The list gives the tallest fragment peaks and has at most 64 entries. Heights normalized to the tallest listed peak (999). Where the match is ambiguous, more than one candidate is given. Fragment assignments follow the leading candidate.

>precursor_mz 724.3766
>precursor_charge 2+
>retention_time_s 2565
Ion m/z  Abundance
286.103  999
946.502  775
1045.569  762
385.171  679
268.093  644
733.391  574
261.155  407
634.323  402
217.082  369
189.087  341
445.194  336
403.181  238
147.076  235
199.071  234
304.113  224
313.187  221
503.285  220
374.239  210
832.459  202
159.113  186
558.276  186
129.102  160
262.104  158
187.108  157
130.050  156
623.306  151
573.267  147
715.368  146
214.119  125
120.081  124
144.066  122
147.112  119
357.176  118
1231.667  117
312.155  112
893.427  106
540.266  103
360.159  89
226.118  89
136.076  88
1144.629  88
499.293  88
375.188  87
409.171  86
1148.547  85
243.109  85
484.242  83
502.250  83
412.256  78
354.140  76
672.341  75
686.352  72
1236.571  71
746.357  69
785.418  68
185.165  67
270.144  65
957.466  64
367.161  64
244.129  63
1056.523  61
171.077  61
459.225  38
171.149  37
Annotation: 147.112 (y1), 261.155 (y2), 374.239 (y3), 503.285 (y4), 634.323 (y5), 733.391 (y6), 832.459 (y7), 946.502 (y8), 1045.569 (y9), 1144.629 (y10), 1231.667 (y11), 217.082 (b2), 304.113 (b3), 403.181 (b4), 502.250 (b5), 715.368 (b7), 129.102 (y1-18), 244.129 (y2-17), 199.071 (b2-18), 286.103 (b3-18), 385.171 (b4-18), 484.242 (b5-18), 189.087 (a2), 375.188 (a4), 159.113 (SV-28 internal), 187.108 (SV internal), 214.119 (VN internal), 313.187 (VVN internal), 357.176 (EIN internal), 360.159 (VME internal), 412.256 (VVNV internal), 459.225 (VVME internal)
Peptide: DTSVVNVVMEINK [secure, 99%]
PTMs: none
Elemental formula: C61H106N16O22S
Calculated monoisotopic mass: 1446.7388 Da
Backbone bonds with an ion: 11 of 12
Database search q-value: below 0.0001
Species: Nezara viridula

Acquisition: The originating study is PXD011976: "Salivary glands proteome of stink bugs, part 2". Sample origin: Nezara viridula. Salivary glands from four mature females dissected, crushed and sonicated in extraction buffer; reduced, alkylated, cleaned up with a 2D Clean-Up Kit, digested in solution with trypsin; LC-MS/MS on Q Exactive Plus, positive ion mode. The sample: material: salivary glands; sex and stage: mature female; extract: soluble protein extract, trypsin digest. Digest: trypsin. Which instrument? Q Exactive Plus.